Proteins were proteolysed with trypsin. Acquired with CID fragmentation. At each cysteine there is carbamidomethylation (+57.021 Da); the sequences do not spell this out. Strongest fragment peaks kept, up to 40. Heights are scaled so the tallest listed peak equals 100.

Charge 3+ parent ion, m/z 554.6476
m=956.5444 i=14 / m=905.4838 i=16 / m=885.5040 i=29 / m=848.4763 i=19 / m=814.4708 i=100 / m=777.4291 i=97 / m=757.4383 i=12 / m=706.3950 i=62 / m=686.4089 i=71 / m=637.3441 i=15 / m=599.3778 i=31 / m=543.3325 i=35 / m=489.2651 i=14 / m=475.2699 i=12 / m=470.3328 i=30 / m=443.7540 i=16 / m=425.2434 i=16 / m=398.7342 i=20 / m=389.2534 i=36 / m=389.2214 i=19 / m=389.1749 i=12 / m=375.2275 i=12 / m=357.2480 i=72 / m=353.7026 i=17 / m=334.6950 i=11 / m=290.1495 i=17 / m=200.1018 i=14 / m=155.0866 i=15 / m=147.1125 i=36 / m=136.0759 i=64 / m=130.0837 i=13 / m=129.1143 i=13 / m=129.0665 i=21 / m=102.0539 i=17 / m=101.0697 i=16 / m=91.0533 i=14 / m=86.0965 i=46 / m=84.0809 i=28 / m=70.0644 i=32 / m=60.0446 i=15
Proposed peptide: KFLPGYAAGASELPLK (confidence 0.99)
Modifications: none
Formula: C79H124N18O21
Monoisotopic mass: 1660.9188 Da
Precursor mass error: +1.3 ppm
Matched intensity: 87%
Precursor neutral mass: 1660.921 Da
Fragment ions:
60.0446  imm S
70.0644  imm P
84.0809  imm K-NH3
86.0965  imm L/I
101.0697  internal AG-CO
102.0539  imm E
129.0665  internal AG
130.0837  y1-NH3
136.0759  imm Y
147.1125  y1
200.1018  internal AAG
353.7026  b6++
357.2480  y3
389.2214  b7++
389.2534  b3
398.7342  y8-H2O++
470.3328  y4
543.3325  b5
599.3778  y5
637.3441  y13++
686.4089  y6
706.3950  b6
757.4383  y7
777.4291  b7
814.4708  y8
848.4763  b8
885.5040  y9
905.4838  b9
956.5444  y10